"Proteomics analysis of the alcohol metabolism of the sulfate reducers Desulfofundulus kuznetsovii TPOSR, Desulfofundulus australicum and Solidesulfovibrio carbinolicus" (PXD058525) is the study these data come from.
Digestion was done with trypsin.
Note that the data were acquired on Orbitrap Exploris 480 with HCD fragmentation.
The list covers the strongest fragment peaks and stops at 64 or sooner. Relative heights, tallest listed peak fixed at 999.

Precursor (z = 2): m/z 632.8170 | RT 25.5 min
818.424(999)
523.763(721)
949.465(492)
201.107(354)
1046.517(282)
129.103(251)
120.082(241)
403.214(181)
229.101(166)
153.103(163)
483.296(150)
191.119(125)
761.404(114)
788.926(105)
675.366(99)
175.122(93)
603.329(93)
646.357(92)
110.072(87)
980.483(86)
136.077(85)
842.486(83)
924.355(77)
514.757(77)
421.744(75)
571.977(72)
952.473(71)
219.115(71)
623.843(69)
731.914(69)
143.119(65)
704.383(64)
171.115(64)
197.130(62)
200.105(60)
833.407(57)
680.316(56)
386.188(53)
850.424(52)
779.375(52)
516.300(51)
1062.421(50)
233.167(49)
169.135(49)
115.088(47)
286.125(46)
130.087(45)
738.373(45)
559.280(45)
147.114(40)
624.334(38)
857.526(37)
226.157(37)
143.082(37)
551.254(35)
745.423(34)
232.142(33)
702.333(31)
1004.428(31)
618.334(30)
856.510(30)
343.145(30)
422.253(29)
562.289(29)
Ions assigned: {"y1 +R": 175.12, "y3 +PM": 403.21, "y4 +I": 516.30, "y5 +S": 603.33, "y6 +T": 704.38, "y7 +G": 761.40, "y8 +G": 818.42, "y9 +M": 949.47, "y10 +P": 1046.52, "y10²⁺": 523.76, "y11²⁺ +A": 559.28, "b2 +FA": 219.12, "y3-NH3": 386.19, "y10-H2O²⁺": 514.76, "b2-H2O": 201.11, "a2": 191.12, "internal PM": 229.10, "internal PMG": 286.13, "internal PMGG": 343.15, "immonium F": 120.08}
First choice: FAPMGGTSIPMR
Assignment confidence: very strong, 99%
Modified residues: none
Theoretical neutral mass: 1263.6104 Da
Error: +7.1 ppm
Share of listed intensity explained: 60%
Bond coverage: 10 of 11
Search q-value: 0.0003
Source protein: Adenylyl-sulfate reductase subunit beta (aprB, A0A4P6HNY9)
Neutral mass: 1263.619 Da
Specificity: one end was not made by the enzyme
Order not shown by the fragments: P10-M11